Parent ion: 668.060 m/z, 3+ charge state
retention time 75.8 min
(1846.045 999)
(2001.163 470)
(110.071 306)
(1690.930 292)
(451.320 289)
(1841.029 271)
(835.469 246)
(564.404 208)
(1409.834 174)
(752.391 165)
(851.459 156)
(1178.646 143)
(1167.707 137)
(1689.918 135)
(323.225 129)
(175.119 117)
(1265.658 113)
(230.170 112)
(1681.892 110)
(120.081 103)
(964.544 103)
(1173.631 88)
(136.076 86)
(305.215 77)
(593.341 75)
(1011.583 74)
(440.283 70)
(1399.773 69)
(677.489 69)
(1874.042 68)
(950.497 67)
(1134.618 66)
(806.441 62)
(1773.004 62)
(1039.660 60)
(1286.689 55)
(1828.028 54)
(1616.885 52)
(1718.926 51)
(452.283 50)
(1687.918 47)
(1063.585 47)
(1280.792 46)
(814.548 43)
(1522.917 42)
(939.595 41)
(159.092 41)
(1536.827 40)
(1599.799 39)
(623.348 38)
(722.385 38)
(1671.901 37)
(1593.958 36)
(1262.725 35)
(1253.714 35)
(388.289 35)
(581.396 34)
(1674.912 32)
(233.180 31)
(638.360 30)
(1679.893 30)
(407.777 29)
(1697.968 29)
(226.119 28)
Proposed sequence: [TMTpro]-K[TMTpro]MALDIEIAAYR
Confidence in the match: 0.99
Not ruled out: none
Intensity explained: 20%
Bonds covered: 10 of 11
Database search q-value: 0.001
Ions assigned:
imm. Y: 136.076
y1: 175.119
cleaved tag: 305.215
y5: 593.341
y6: 722.385
y7: 835.469
b3: 939.595
y8: 950.497
y9: 1063.585
y10: 1134.618
b5: 1167.707
y11: 1265.658
b6: 1280.792
b7: 1409.834
b8: 1522.917
b9: 1593.958

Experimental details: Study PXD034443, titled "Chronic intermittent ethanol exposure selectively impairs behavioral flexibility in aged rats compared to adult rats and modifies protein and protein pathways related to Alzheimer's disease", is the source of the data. The sample originates from Rattus norvegicus. The sample: material: hippocampus; time: young adult (8 weeks old at start); tmt mix: ethanol gavage and water gavage rats; fraction: 12. Peptides were generated by digestion with trypsin. Measurements were performed with Q Exactive HF as the instrument.